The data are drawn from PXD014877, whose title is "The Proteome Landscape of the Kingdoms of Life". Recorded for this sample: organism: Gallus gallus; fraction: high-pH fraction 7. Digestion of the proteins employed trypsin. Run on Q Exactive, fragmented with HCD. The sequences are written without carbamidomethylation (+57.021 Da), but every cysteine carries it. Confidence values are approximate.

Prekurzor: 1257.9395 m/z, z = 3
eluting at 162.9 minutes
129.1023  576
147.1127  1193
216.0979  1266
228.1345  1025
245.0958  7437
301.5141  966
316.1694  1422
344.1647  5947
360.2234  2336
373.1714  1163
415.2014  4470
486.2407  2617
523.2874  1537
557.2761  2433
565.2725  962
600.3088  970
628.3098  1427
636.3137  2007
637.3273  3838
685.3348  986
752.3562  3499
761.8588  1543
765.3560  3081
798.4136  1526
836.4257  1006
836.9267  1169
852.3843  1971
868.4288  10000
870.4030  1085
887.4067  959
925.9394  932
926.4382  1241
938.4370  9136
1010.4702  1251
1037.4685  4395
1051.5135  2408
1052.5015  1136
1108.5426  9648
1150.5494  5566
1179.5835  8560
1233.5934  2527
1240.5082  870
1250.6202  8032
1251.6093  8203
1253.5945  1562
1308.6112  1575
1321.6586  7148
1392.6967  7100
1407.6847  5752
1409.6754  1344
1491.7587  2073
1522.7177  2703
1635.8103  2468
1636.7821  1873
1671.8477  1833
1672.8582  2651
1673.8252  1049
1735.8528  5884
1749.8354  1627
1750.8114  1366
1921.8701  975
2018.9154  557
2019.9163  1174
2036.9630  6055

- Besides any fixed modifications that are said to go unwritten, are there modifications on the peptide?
  Yes. What should be reported: oxidation on M22.

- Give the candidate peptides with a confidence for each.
  VQAEHAESGQLTGVDLNTGEPM(+15.99)VAAAAGIWDNYNVK (almost certain)

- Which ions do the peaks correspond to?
  y1-18 (129.1023), y1 (147.1127), internal-NT (216.0979), b2 (228.1345), internal-PM(+15.99) (245.0958), internal-PM(+15.99)V (344.1647), y3 (360.2234), internal-TGVD (373.1714), internal-PM(+15.99)VA (415.2014), internal-PM(+15.99)VAA (486.2407), y4 (523.2874), internal-PM(+15.99)VAAA (557.2761), b5 (565.2725), b6 (636.3137), y5 (637.3273), y6 (752.3562), b15^2+ (761.8588), b7 (765.3560), y16-64^2+ (836.4257), y16-64^2+ isotope (836.9267), b8 (852.3843), y16^2+ (868.4288), b18^2+ (925.9394), b18^2+ isotope (926.4382), y7 (938.4370), b20-17^2+ (1010.4702), b10 (1037.4685), y8 (1051.5135), y9 (1108.5426), b11 (1150.5494), y10 (1179.5835), b12-18 (1233.5934), y11 (1250.6202), b12 (1251.6093), b13 (1308.6112), y12 (1321.6586), y13 (1392.6967), b14 (1407.6847), y14 (1491.7587), b15 (1522.7177), b16 (1635.8103), y16-64 (1671.8477), y16-64 isotope (1672.8582), y16 (1735.8528), b17 (1749.8354), b20-18 (2018.9154), b20-17 (2019.9163), b20 (2036.9630)

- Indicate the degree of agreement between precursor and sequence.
  With a calculated m/z of 1257.9355, the error comes to +3.2 ppm.

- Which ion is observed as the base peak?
  The annotation at m/z 868.4288 is y16^2+, which stands for the last 16 residues (PMVAAAAGIWDNYNVK), charge 2+.